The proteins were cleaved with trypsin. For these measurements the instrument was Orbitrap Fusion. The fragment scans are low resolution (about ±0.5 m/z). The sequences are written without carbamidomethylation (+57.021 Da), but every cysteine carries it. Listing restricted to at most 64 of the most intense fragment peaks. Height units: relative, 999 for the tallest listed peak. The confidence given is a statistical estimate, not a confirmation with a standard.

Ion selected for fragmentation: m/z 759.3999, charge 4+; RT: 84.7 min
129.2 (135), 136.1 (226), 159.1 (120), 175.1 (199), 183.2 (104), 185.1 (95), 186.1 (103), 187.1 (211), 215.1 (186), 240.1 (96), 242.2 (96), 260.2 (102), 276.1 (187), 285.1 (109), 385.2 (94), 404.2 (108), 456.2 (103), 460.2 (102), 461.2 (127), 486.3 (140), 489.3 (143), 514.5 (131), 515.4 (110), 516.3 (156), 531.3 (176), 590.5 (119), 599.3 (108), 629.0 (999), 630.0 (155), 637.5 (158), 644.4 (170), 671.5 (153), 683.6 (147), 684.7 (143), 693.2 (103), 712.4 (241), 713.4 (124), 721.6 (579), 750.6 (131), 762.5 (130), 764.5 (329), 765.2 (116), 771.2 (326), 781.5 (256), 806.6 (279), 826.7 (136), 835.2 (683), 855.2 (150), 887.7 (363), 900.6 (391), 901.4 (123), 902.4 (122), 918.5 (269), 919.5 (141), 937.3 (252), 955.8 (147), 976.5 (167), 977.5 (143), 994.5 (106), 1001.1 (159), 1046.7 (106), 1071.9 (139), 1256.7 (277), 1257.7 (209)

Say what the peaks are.
y1 +R 175.1, y4 +ATL 460.2, y5 +A 531.3, y6 +L 644.4, y7 +H 781.5, y8 +H 918.5, y9 +Q 1046.7, y11 +PL 1256.7, y11++ 629.0, y13++ +GQ 721.6, y14++ +V 771.2, y15++ +A 806.6, y16++ +G 835.2, y17++ +M 900.6, y20++ +TLQ 1071.9, b2 +IT 215.1, b5 +GDE 516.3, b9 994.5, y7-NH3 764.5, b9-H2O 976.5, a2 187.1, immonium Y 136.1, y8 isotope 919.5, y11 isotope 1257.7

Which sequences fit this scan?
  ITGDELTYTLQMGAVGQPLQHHLAATLR [0.99]

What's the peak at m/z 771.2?
The signal at m/z 771.2 corresponds to y14++, namely the last 14 residues (VGQPLQHHLAATLR), charge 2+.

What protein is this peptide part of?
Peroxynitrite isomerase 1 (MSMEG_6574, A0R6J8), residues 130 to 157.

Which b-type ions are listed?
b2, b5 and b9.